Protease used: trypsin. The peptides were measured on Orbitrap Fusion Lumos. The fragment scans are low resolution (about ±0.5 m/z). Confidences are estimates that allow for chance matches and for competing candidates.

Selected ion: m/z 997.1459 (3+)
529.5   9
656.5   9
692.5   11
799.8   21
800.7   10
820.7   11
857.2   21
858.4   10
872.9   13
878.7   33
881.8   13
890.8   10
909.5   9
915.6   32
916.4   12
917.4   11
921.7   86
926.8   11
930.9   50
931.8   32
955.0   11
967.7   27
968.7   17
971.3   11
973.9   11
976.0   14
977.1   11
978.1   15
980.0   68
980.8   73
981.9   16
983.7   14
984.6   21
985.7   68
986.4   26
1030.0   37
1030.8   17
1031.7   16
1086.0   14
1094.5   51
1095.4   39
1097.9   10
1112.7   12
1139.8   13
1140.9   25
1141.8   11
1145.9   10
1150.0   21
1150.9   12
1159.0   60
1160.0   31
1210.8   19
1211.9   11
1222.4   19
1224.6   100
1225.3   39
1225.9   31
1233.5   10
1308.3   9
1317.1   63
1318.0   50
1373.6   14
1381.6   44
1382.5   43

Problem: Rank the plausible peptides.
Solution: EVEGQMEEVVFDHLHATAFQYSPLGR (confidence 99%)

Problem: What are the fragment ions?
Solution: y6 (692.5), y14++ (799.8), y15++ (857.2), b15++ (890.8), y16++ (930.9), y8 or b17-H2O++ (967.7), y17++ (980.0), y18++ (1030.0), y19++ (1094.5), y20++ (1159.0), y21++ (1224.6), y23++ (1317.1), y24++ (1381.6)

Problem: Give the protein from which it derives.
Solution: mitochondrial processing peptidase (SELMODRAFT_158279, D8SU22), residues 185 to 210; the same sequence is also encoded elsewhere (other genes: 1).

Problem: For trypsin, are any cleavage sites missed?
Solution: Zero.